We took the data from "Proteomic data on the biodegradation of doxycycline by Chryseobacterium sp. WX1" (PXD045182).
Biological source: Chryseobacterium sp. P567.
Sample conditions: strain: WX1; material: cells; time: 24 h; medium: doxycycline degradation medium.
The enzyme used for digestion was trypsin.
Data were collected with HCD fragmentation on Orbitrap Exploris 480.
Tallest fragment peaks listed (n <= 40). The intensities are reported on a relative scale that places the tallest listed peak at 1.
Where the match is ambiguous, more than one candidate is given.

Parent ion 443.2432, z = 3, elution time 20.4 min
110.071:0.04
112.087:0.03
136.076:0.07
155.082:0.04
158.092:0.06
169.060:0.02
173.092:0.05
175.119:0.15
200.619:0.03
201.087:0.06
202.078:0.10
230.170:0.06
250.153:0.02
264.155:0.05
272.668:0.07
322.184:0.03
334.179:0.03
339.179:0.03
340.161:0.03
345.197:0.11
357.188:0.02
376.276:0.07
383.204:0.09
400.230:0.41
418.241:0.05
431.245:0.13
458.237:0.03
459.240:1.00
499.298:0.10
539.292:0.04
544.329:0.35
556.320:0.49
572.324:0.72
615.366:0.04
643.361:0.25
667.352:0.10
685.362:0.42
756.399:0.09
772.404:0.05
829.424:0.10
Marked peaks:
imm(R-NH3)	112.09
int AT[-18.0106]	155.08
y1-NH3	158.09
int AE-CO	173.09
y1	175.12
y4 2+	200.62
int AE	201.09
cleaved tag	230.17
y5 2+	250.15
y7-H2O 2+	334.18
b1	345.20
y4-NH3	383.20
y4	400.23
a2	431.25
b2	459.24
y5	499.30
y6-NH3	539.29
a3	544.33
y6	556.32
b3	572.32
a4	615.37
b4	643.36
y7-H2O	667.35
y7	685.36
y8	756.40
b5	772.40
b6	829.42
Plausible peptides:
- [+229.1629]-DNIAEGVAT[-18.0106]AR | probable
Mods: a TMT 6/10/11-plex tag on the N-terminus and dehydration on T9
Formula: C53[13C]4H95N16[15N]O19
Monoisotopic mass: 1326.7095 Da
Precursor error: -1.3 ppm
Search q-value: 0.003
Neutral mass: 1326.708 Da
Order taken from the database: A8-A10